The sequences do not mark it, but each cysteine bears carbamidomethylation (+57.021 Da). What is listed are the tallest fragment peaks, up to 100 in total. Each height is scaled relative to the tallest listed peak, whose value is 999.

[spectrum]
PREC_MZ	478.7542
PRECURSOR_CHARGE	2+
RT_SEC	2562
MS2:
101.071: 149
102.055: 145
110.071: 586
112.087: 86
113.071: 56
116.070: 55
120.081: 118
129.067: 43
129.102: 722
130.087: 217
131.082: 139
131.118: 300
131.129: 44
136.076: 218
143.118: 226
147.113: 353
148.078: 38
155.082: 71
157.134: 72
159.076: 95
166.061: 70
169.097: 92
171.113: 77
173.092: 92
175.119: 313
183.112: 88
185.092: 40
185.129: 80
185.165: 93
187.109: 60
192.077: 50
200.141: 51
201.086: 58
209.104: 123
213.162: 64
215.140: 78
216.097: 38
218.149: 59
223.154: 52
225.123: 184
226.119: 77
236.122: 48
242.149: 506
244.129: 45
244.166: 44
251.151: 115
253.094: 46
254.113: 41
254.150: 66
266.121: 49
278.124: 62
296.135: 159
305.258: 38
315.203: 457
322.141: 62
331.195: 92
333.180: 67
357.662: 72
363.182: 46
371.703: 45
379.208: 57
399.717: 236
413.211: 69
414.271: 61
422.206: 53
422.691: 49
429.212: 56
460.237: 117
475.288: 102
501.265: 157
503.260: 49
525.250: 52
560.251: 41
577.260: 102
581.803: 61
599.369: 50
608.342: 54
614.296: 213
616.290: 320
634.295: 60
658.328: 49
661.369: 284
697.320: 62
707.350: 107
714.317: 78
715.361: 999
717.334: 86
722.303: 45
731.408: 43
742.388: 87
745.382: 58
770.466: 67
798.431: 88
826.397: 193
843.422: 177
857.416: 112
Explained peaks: 147.113 is y1; 218.149 is y2; 315.203 is y3; 501.265 is y5; 616.290 is y6; 715.361 is y7; 843.422 is y8; 422.206 is y8^2; 242.149 is b2; 129.102 is y1-18; 130.087 is y1-17; 200.141 is y2-18; 826.397 is y8-17; 413.211 is y8-18^2; 225.123 is b2-17; 101.071 is immonium Q; 102.055 is immonium E
Call: IQVDGEPAK 0.99
Elemental formula: C41H69N11O15
Calculated monoisotopic mass: 955.4975 Da
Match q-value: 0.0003
Measured neutral mass: 955.494 Da

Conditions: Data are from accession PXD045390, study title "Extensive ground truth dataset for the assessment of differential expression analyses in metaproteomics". The protease used was trypsin. Which instrument and fragmentation? Orbitrap Exploris 480 and HCD.